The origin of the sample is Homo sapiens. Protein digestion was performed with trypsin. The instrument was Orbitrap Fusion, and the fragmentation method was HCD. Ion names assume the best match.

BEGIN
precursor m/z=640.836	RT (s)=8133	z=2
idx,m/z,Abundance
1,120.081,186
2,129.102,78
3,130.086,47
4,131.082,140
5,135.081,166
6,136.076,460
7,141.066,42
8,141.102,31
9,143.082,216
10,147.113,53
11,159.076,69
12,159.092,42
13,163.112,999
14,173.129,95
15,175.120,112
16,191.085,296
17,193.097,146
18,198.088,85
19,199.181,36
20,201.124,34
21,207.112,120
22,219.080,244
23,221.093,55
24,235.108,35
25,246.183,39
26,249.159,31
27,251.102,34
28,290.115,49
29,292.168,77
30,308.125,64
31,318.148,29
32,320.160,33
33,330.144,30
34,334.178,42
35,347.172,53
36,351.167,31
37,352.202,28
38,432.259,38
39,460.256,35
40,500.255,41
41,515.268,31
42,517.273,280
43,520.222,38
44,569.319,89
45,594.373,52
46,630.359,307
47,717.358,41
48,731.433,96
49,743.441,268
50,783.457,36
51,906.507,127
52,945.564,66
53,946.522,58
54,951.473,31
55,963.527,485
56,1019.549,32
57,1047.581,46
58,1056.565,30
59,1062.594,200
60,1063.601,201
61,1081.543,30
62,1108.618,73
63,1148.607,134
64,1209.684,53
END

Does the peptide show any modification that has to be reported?
No.

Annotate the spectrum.
- y1+ +R, 175.120
- y3+ +GD, 347.172
- y4+ +L, 460.256
- y5+ +G, 517.273
- y6+ +L, 630.359
- y7+ +I, 743.441
- y8+ +Y, 906.507
- y9+ +G, 963.527
- y10+ +V, 1062.594
- b2+ +SM, 219.080
- b3+ +V, 318.148
- y3-NH3+, 330.144
- b5-H2O+, 520.222
- a2+, 191.085
- int(GY-CO), 193.097
- int(GY), 221.093
- int(VGY), 320.160
- int(GYI), 334.178
- immonium Y, 136.076
- y10+ isotope, 1063.601

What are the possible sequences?
* SMVGYILGLGDR | 95%
* SMVGYIIGLGDR | 5%
Mass alone cannot separate the I and L versions.

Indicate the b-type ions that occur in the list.
b2 and b3.

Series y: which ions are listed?
y1, y3, y4, y5, y6, y7, y8, y9 and y10.